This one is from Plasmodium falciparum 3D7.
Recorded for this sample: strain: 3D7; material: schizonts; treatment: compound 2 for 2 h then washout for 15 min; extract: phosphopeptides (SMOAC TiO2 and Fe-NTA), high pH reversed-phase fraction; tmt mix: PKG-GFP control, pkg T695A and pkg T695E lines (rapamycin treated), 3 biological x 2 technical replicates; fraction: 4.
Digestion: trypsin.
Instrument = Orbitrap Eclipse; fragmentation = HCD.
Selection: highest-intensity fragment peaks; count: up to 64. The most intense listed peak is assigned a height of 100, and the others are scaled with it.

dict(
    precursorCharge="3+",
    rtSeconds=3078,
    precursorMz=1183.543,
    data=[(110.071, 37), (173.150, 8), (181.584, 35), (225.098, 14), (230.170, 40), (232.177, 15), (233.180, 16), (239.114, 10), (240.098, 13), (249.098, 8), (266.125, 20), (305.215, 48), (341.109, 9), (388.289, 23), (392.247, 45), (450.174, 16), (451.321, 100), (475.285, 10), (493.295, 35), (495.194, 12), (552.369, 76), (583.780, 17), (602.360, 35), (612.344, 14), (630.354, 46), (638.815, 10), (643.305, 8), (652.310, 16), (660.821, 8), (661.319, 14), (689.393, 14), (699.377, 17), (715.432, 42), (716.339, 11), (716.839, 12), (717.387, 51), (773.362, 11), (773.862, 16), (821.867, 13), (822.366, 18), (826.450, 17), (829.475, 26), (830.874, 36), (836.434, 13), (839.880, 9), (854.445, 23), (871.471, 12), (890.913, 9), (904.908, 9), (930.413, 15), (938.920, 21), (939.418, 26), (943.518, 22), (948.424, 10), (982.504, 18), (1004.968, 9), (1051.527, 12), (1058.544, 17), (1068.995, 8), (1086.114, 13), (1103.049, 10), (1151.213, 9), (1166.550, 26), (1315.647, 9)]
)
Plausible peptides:
1. [+304.2071]-STHSHQS[+79.9663]DHQNDFSLQQEDNNYTK[+304.2071]: 99%
Modifications: a TMTpro tag on the N-terminus, phosphorylation on S7 and a TMTpro tag on K24
Chemical formula: C133[13C]14H221N40[15N]4O56P
Monoisotopic mass: 3547.5887 Da
Measured neutral mass: 3547.607 Da
Order taken from the database: S7-Q16, Q17-E18
Assigned peaks: {"y1+": 451.321, "y2+": 552.369, "y3+": 715.432, "y4+": 829.475, "y5+": 943.518, "y6+": 1058.544, "y8+": 1315.647, "b1+": 392.247, "b2+": 493.295, "b3+": 630.354, "b4+": 717.387, "b5+": 854.445, "b6+": 982.504, "b2-H2O+": 475.285, "b3-H2O+": 612.344, "b4-H2O+": 699.377, "b5-H2O+": 836.434, "b7-H3PO4+": 1051.527, "b8-H3PO4+": 1166.550, "b8-H3PO4++": 583.780, "b9-H3PO4++": 652.310, "b10-H3PO4++": 716.339, "b11-H3PO4++": 773.362, "b12-H3PO4++": 830.874, "a3+": 602.360, "a4+": 689.393, "a5+": 826.450, "int(HS)": 225.098, "int(TH)": 239.114, "int(HQ)": 266.125, "int(DHQN)": 495.194, "imm. H": 110.071, "cleaved tag": 305.215, "b10-H3PO4++ isotope": 716.839, "b11-H3PO4++ isotope": 773.862}